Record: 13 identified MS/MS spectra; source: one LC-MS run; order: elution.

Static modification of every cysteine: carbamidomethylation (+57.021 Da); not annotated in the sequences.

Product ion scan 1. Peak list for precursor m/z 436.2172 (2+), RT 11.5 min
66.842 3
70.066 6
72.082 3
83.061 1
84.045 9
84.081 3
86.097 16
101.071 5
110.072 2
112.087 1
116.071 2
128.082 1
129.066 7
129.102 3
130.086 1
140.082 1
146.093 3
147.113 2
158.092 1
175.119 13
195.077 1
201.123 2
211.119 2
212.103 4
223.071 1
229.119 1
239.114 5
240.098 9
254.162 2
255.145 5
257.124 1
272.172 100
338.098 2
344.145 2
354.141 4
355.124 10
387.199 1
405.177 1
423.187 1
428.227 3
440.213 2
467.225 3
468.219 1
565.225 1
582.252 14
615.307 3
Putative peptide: QQDLDPR [99%]
Elemental formula: C35H58N12O14
Monoisotopic mass: 870.4195 Da
Cleavages seen: 4 of 6
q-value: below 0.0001
Source protein: FIST domain protein (MXAN_0734, Q1DEC3)
Protein positions: 118-124
Peak labels: immonium P = 70.066, immonium Q-NH3 = 84.045, immonium L/I = 86.097, a1 = 101.071, immonium R-NH3 = 112.087, y1-NH3 = 158.092, y1 = 175.119, DL-CO internal = 201.123, DL internal = 229.119, b2-H2O = 239.114, b2-NH3 = 240.098, y2-H2O = 254.162, y2-NH3 = 255.145, b2 = 257.124, y2 = 272.172, DLD internal = 344.145, b3-H2O = 354.141, b3-NH3 = 355.124, y3 = 387.199, b4-H2O = 467.225, b5-H2O = 582.252, y5 = 615.307

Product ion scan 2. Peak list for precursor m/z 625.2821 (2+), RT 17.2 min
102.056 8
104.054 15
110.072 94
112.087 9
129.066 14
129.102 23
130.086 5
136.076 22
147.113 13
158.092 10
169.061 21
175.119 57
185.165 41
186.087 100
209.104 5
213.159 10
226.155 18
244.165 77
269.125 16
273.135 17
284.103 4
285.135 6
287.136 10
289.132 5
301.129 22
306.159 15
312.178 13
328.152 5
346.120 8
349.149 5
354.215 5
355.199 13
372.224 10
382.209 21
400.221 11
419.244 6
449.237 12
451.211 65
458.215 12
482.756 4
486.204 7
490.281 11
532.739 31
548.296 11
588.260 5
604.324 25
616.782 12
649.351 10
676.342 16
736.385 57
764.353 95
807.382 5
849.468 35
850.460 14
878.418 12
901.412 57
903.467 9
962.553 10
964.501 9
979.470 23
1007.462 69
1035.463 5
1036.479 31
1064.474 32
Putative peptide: GQYHCNAIMR [99%]
Elemental formula: C51H80N18O15S2
Monoisotopic mass: 1248.5492 Da
Cleavages seen: 8 of 9
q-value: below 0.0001
Source protein: Peptidase M54 (MXAN_0282, Q1DFL1)
Protein positions: 53-62
Peak labels: immonium M = 104.054, immonium H = 110.072, immonium R-NH3 = 112.087, immonium Y = 136.076, a2 = 158.092, b2-NH3 = 169.061, y1 = 175.119, b2 = 186.087, YH-CO internal = 273.135, y2-NH3 = 289.132, YH internal = 301.129, y2 = 306.159, CNA internal = 346.120, b3 = 349.149, y3 = 419.244, y7(2+) = 451.211, y4 = 490.281, y8(2+) = 532.739, y9-NH3(2+) = 588.260, y5 = 604.324, y6 = 764.353, y7 = 901.412, y8 = 1064.474
Likely co-fragmented peptide: RVYEQMAEPK, charge 2, m/z 625.81; its peaks: y1 = 147.113, y2 = 244.165, b5 = 676.342, b6 = 807.382, b7 = 878.418, b8 = 1007.462

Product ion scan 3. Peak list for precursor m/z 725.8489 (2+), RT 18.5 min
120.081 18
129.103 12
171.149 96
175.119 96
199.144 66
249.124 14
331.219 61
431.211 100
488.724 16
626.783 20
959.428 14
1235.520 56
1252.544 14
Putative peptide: VVFEDEQSGERR [90%]
Elemental formula: C60H95N19O23
Monoisotopic mass: 1449.6848 Da
Cleavages seen: 5 of 11
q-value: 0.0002
Source protein: Regulator of nucleoside diphosphate kinase (rnk, Q1D5H4)
Protein positions: 62-73
Peak labels: immonium F = 120.081, a2 = 171.149, y1 = 175.119, b2 = 199.144, y2 = 331.219, y7(2+) = 431.211, y8(2+) = 488.724, y10(2+) = 626.783, y10-NH3 = 1235.520, y10 = 1252.544

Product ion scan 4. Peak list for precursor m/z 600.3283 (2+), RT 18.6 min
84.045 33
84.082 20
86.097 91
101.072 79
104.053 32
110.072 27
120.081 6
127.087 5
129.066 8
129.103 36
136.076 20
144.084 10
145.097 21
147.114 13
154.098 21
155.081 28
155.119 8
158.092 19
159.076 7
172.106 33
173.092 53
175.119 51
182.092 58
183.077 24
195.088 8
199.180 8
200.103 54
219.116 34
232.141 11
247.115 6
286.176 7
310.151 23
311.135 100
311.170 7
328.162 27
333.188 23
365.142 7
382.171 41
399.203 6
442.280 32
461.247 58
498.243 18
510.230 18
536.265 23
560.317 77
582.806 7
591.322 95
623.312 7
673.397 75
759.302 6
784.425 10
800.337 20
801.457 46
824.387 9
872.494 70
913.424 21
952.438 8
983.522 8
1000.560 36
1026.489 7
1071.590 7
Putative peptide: QAQAQLVQTGR [99%]
Elemental formula: C49H86N18O17
Monoisotopic mass: 1198.6418 Da
Cleavages seen: 10 of 10
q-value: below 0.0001
Source protein: histidine kinase (MXAN_7206, Q1CWA4)
Protein positions: 830-840
Peak labels: immonium Q-NH3 = 84.045, immonium L/I = 86.097, a1 = 101.072, y1-NH3 = 158.092, TG internal = 159.076, a2 = 172.106, y1 = 175.119, b2-H2O = 182.092, b2-NH3 = 183.077, b2 = 200.103, y2 = 232.141, b3-H2O = 310.151, b3-NH3 = 311.135, b3 = 328.162, y3 = 333.188, b4-NH3 = 382.171, b4 = 399.203, y4 = 461.247, b5-NH3 = 510.230, y5 = 560.317, precursor-H2O(2+) = 591.322, b6-NH3 = 623.312, y6 = 673.397, y7-NH3 = 784.425, y7 = 801.457, y8 = 872.494, y9-NH3 = 983.522, y9 = 1000.560, y10 = 1071.590

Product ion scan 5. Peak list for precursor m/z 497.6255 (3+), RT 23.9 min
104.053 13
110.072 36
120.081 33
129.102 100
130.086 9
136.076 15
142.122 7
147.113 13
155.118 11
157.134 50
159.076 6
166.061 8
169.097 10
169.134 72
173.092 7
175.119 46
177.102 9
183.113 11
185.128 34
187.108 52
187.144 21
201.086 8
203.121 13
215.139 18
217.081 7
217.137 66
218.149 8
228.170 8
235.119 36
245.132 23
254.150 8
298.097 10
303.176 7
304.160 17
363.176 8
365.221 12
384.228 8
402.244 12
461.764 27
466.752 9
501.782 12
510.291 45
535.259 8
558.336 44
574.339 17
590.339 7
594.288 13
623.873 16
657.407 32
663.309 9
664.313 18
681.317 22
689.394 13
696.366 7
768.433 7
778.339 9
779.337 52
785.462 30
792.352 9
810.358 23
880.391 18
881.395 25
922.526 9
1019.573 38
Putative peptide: IMVKPHQVGVVQR [99%]
Elemental formula: C66H115N21O16S
Monoisotopic mass: 1489.8551 Da
Cleavages seen: 11 of 12
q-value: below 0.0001
Source protein: RNA polymerase-associated protein RapA (MXAN_0737, Q1DEC0)
Protein positions: 160-172
Peak labels: immonium M = 104.053, immonium H = 110.072, y1 = 175.119, a2 = 217.137, b2 = 245.132, y2 = 303.176, PHQ internal = 363.176, y3 = 402.244, y8(2+) = 461.764, y9-NH3(2+) = 501.782, y9(2+) = 510.291, y5 = 558.336, y10(2+) = 574.339, y11(2+) = 623.873, y6 = 657.407, y12(2+) = 689.394, y7-NH3 = 768.433, y7 = 785.462, y8 = 922.526, y9 = 1019.573

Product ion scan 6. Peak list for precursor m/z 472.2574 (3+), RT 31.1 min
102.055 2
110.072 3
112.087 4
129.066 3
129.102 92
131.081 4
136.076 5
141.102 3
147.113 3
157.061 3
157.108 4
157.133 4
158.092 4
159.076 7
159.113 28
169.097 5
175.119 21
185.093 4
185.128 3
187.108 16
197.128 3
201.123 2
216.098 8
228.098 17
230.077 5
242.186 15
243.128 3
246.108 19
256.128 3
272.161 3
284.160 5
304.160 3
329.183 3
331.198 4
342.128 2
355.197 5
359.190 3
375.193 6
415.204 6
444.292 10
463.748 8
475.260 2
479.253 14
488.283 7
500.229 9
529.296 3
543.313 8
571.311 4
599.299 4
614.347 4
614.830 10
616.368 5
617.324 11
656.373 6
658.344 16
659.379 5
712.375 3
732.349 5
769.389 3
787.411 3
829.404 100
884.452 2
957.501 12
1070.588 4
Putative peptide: VSSALKPDELAER [99%]
Elemental formula: C60H103N17O22
Monoisotopic mass: 1413.7464 Da
Cleavages seen: 12 of 12
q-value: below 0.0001
Source protein: D-3-phosphoglycerate dehydrogenase (serA, Q1CYP3)
Protein positions: 46-58
Peak labels: immonium E = 102.055, immonium R-NH3 = 112.087, SA-CO internal = 131.081, y1-H2O = 157.108, AL-CO internal = 157.133, y1-NH3 = 158.092, SA internal = 159.076, a2 = 159.113, b2-H2O = 169.097, y1 = 175.119, AL internal = 185.128, b2 = 187.108, SSA-H2O internal = 228.098, LK internal = 242.186, SSA internal = 246.108, b3-H2O = 256.128, SAL internal = 272.161, y2 = 304.160, PDE internal = 342.128, SSAL internal = 359.190, y3 = 375.193, y7(2+) = 415.204, y8(2+) = 479.253, y4 = 488.283, y10(2+) = 571.311, y11(2+) = 614.830, y5 = 617.324, y12(2+) = 658.344, y6 = 732.349, y7 = 829.404, y8 = 957.501, y9 = 1070.588

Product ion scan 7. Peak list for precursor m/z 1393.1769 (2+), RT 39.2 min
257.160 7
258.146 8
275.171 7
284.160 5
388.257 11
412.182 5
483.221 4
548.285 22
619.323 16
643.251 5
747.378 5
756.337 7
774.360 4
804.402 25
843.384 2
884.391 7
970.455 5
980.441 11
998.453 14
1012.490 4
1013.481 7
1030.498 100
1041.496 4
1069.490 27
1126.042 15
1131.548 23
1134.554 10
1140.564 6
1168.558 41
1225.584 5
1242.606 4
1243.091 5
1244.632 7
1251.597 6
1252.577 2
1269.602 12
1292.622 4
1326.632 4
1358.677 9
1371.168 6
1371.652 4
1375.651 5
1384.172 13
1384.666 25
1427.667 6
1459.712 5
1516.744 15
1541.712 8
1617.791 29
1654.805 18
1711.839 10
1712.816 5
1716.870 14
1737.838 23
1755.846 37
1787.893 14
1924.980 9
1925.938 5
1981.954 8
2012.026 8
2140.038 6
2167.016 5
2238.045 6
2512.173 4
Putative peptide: TTVTDQGASHAVTGTNLTPEGQACIQK [98%]
Elemental formula: C114H189N35O44S
Monoisotopic mass: 2784.3348 Da
Cleavages seen: 20 of 26
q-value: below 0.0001
Source protein: Lipoprotein (MXAN_4900, Q1D2R6)
Protein positions: 98-124
Peak labels: y2-H2O = 257.160, y2-NH3 = 258.146, y2 = 275.171, b3-H2O = 284.160, y3 = 388.257, PEGQ internal = 412.182, PEGQA internal = 483.221, y4 = 548.285, y5 = 619.323, PEGQAC internal = 643.251, y6 = 747.378, b8 = 774.360, y7 = 804.402, b9-H2O = 843.384, a10 = 970.455, b10-H2O = 980.441, b10 = 998.453, y9-H2O = 1012.490, y9-NH3 = 1013.481, y9 = 1030.498, a11 = 1041.496, b11 = 1069.490, y22-NH3(2+) = 1126.042, y10 = 1131.548, y22(2+) = 1134.554, a12 = 1140.564, b12 = 1168.558, y24(2+) = 1242.606, y11 = 1244.632, b13-H2O = 1251.597, b13-NH3 = 1252.577, b13 = 1269.602, b14 = 1326.632, y12 = 1358.677, precursor-H2O(2+) = 1384.172, precursor-NH3(2+) = 1384.666, b15 = 1427.667, y13 = 1459.712, y14 = 1516.744, b16 = 1541.712, y15 = 1617.791, b17 = 1654.805, y16 = 1716.870, b18-H2O = 1737.838, b18 = 1755.846, y17 = 1787.893, y18 = 1924.980, b20 = 1981.954, y21 = 2140.038, b22 = 2167.016, b23 = 2238.045

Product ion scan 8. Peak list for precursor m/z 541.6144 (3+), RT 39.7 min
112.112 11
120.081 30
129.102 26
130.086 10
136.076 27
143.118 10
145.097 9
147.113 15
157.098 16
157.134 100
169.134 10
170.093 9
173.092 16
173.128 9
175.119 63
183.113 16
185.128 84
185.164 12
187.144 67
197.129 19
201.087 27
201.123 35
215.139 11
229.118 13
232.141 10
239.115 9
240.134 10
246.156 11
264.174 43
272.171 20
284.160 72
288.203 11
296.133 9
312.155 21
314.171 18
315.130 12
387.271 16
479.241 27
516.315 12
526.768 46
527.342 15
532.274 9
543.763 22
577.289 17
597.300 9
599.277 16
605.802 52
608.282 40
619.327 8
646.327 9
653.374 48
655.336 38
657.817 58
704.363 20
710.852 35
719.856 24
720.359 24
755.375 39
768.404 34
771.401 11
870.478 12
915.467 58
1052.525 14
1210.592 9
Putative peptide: LAEVGTHFDHEVLR [99%]
Elemental formula: C72H111N21O22
Monoisotopic mass: 1621.8213 Da
Cleavages seen: 13 of 13
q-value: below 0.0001
Source protein: histidine kinase (MXAN_6735, Q1CXM1)
Protein positions: 1919-1932
Peak labels: immonium F = 120.081, VG-CO internal = 129.102, VG internal = 157.098, a2 = 157.134, AE-CO internal = 173.092, y1 = 175.119, b2 = 185.128, AE internal = 201.087, EV-CO internal = 201.123, EV internal = 229.118, TH internal = 239.115, y2 = 288.203, GTH internal = 296.133, b3 = 314.171, y3 = 387.271, y4 = 516.315, y8(2+) = 526.768, y9(2+) = 577.289, y10(2+) = 605.802, y11-H2O(2+) = 646.327, y5 = 653.374, y11(2+) = 655.336, y12-H2O(2+) = 710.852, y12(2+) = 719.856, y12(2+) 13C = 720.359, y13(2+) = 755.375, y6 = 768.404, y7 = 915.467, y8 = 1052.525, y10 = 1210.592

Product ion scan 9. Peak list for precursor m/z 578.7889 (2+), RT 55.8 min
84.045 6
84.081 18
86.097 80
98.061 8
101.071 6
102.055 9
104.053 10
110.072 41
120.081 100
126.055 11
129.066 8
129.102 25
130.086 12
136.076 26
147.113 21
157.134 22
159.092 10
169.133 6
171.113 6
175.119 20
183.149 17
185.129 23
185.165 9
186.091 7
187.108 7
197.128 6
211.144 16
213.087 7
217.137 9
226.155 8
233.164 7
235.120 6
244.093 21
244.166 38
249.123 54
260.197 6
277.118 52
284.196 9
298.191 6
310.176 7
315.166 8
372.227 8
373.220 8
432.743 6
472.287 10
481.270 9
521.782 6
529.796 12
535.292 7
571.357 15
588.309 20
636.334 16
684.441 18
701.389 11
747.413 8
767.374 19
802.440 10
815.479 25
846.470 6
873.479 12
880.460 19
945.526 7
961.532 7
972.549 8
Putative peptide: FEIMTYGAPK [99%]
Elemental formula: C54H81N11O15S
Monoisotopic mass: 1155.5634 Da
Cleavages seen: 7 of 9
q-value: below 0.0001
Source protein: Signal peptide peptidase SppA (sppA, Q1D5T3)
Protein positions: 535-544
Peak labels: immonium E-H2O = 84.045, immonium K-NH3 = 84.081, immonium L/I = 86.097, immonium E = 102.055, immonium M = 104.053, immonium F = 120.081, y1-H2O = 129.102, y1-NH3 = 130.086, immonium Y = 136.076, y1 = 147.113, y2-H2O = 226.155, y2 = 244.166, a2 = 249.123, b2 = 277.118, y4 = 372.227, y5 = 535.292, y6 = 636.334, y7 = 767.374, y8 = 880.460
Likely co-fragmented peptide: GADVMLVTPVR, charge 2, m/z 579.32; its peaks: b2 = 129.066, y1 = 175.119, b3 = 244.093, y4 = 472.287, y5 = 571.357, y6 = 684.441, y7 = 815.479

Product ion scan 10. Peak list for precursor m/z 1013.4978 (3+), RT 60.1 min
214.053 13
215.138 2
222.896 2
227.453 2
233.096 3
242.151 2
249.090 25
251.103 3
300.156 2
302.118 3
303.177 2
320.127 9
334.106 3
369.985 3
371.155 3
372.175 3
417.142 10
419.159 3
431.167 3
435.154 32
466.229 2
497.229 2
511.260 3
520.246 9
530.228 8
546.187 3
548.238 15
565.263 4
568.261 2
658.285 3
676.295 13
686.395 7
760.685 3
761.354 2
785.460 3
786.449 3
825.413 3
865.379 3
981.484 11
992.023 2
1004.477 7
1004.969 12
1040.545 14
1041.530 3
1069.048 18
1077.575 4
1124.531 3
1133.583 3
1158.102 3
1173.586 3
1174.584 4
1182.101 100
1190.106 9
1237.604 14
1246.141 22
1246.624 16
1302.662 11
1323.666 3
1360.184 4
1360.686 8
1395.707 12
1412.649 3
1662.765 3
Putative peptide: TM[Oxidation]ADIQPEGPPPRPAAMGQYEVGIVNQR [90%]
Elemental formula: C130H208N38O42S2
Monoisotopic mass: 3037.4750 Da
Cleavages seen: 13 of 27
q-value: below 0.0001
Source protein: Uncharacterized protein (MXAN_6084, Q1CZF4)
Protein positions: 56-83
Peak labels: IQ internal = 242.151, b2 = 249.090, ADI internal = 300.156, b3-H2O = 302.118, y2 = 303.177, b3 = 320.127, M[Oxidation]AD internal = 334.106, b4-CH4SO = 371.155, b4-H2O = 417.142, b4 = 435.154, a5 = 520.246, b5-H2O = 530.228, b5 = 548.238, b6-H2O = 658.285, b6 = 676.295, y6 = 686.395, y7 = 785.460, y18(2+) = 992.023, y19(2+) = 1040.545, y20(2+) = 1069.048, y9 = 1077.575, y21(2+) = 1133.583, y22-NH3(2+) = 1173.586, y22(2+) = 1182.101, y23-NH3(2+) = 1237.604, y23(2+) = 1246.141, y24(2+) = 1302.662, y25(2+) = 1360.184, y25(2+) 13C = 1360.686, y26(2+) = 1395.707

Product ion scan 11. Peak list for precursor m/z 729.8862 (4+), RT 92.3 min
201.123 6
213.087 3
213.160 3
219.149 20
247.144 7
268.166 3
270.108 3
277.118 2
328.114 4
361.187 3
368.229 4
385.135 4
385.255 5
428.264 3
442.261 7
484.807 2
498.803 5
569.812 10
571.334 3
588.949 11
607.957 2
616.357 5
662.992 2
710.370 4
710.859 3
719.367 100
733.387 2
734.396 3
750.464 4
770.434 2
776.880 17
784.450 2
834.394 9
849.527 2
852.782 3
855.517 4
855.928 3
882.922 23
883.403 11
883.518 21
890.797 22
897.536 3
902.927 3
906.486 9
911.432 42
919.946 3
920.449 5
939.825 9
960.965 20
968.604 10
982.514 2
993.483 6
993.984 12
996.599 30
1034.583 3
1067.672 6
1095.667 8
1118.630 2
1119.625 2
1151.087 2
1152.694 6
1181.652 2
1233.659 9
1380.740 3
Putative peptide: VFNVRPGLIVGPDDPSDRFTYWPLR [99%]
Elemental formula: C136H202N36O36
Monoisotopic mass: 2915.5082 Da
Cleavages seen: 17 of 24
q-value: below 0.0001
Peak labels: PD internal = 213.087, IV internal = 213.160, a2 = 219.149, b2 = 247.144, PGL internal = 268.166, GPD internal = 270.108, PDD internal = 328.114, b3 = 361.187, y3-NH3 = 368.229, GPDD internal = 385.135, y3 = 385.255, b8(2+) = 442.261, b9(2+) = 498.803, y8(2+) = 569.812, y4 = 571.334, y14(3+) = 588.949, y15(3+) = 607.957, b5 = 616.357, y11-NH3(2+) = 710.859, y11(2+) = 719.367, y5 = 734.396, b7 = 770.434, y12(2+) = 776.880, y13(2+) = 834.394, y22(3+) = 852.782, a8 = 855.517, y14(2+) = 882.922, b8 = 883.518, y23(3+) = 890.797, y15(2+) = 911.432, y24(3+) = 939.825, y16(2+) = 960.965, a9 = 968.604, y7 = 982.514, b9 = 996.599, a10 = 1067.672, b10 = 1095.667, y20(2+) = 1151.087, b11 = 1152.694

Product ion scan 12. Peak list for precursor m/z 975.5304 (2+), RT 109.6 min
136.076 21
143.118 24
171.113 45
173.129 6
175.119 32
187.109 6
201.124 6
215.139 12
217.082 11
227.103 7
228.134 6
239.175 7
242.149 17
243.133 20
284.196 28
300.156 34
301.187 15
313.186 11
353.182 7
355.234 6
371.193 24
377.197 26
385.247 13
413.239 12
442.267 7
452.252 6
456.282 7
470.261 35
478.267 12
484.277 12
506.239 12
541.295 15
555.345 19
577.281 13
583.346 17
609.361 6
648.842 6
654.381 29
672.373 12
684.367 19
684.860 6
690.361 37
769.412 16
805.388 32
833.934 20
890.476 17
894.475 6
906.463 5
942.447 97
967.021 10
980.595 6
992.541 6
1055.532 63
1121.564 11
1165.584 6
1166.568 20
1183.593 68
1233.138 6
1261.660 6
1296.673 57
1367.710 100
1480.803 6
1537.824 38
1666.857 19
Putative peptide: AVLEGIALQIHDLAEAMR [99%]
Elemental formula: C85H144N24O26S
Monoisotopic mass: 1949.0404 Da
Cleavages seen: 15 of 17
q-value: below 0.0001
Source protein: Glycerol kinase (glpK, Q1CXI5)
Protein positions: 382-399
Peak labels: a2 = 143.118, b2 = 171.113, y1 = 175.119, LE-CO internal = 215.139, LQ internal = 242.149, LE internal = 243.133, b3 = 284.196, LEG internal = 300.156, ALQ internal = 313.186, LQI internal = 355.234, EGIA internal = 371.193, y3 = 377.197, a4 = 385.247, b4 = 413.239, a5 = 442.267, b5-H2O = 452.252, b5 = 470.261, y4 = 506.239, y5 = 577.281, b6 = 583.346, y11(2+) = 648.842, b7 = 654.381, y6 = 690.361, y14(2+) = 769.412, y7 = 805.388, y15(2+) = 833.934, y16(2+) = 890.476, y8 = 942.447, precursor-NH3(2+) = 967.021, y9 = 1055.532, y10-H2O = 1165.584, y10-NH3 = 1166.568, y10 = 1183.593, y11 = 1296.673, y12 = 1367.710, y13 = 1480.803, y14 = 1537.824, y15 = 1666.857

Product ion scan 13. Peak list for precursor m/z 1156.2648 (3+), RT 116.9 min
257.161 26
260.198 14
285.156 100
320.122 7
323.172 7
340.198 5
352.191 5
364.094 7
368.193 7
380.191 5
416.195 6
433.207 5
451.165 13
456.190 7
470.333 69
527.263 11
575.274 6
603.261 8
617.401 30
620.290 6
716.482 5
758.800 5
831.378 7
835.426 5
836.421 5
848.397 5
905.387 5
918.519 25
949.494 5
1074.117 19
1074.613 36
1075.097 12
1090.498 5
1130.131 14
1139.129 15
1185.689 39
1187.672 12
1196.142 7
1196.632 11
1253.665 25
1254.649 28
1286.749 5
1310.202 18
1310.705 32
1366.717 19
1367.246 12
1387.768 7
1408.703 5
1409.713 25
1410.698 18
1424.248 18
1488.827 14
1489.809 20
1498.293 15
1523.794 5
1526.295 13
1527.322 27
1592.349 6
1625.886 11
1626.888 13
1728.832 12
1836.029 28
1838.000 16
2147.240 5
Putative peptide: GNLMGFDLIDDEPTLPLHTTTPAETAVFPIIK [99%]
Elemental formula: C158H248N36O49S
Monoisotopic mass: 3465.7742 Da
Cleavages seen: 19 of 31
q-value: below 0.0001
Source protein: Lipoprotein (MXAN_0522, Q1DEY2)
Protein positions: 451-482
Peak labels: a3 = 257.161, y2 = 260.198, b3 = 285.156, GFD internal = 320.122, b4 = 416.195, GFDL internal = 433.207, MGFD internal = 451.165, b5-NH3 = 456.190, y4 = 470.333, b6-NH3 = 603.261, y5 = 617.401, b6 = 620.290, y6 = 716.482, b8-NH3 = 831.378, b8 = 848.397, y17(2+) = 918.519, y20(2+) = 1074.117, y20(2+) 13C = 1074.613, y21-NH3(2+) = 1130.131, y11 = 1185.689, y22(2+) = 1196.142, y23(2+) = 1253.665, y12 = 1286.749, y24(2+) = 1310.202, y24(2+) 13C = 1310.705, y25(2+) = 1366.717, y13 = 1387.768, y26(2+) = 1424.248, y14 = 1488.827, y28(2+) = 1526.295, y15 = 1625.886, y15 13C = 1626.888, b16 = 1728.832, y17 = 1836.029, y20 = 2147.240

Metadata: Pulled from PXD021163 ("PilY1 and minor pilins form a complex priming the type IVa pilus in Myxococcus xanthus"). The sample originates from Myxococcus xanthus DK 1622. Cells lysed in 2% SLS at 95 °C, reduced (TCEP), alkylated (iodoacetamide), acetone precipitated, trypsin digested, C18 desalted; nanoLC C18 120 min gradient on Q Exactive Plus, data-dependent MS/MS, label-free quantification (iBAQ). Sample details: strain: DK1622 derivative. Protease for the digest: trypsin.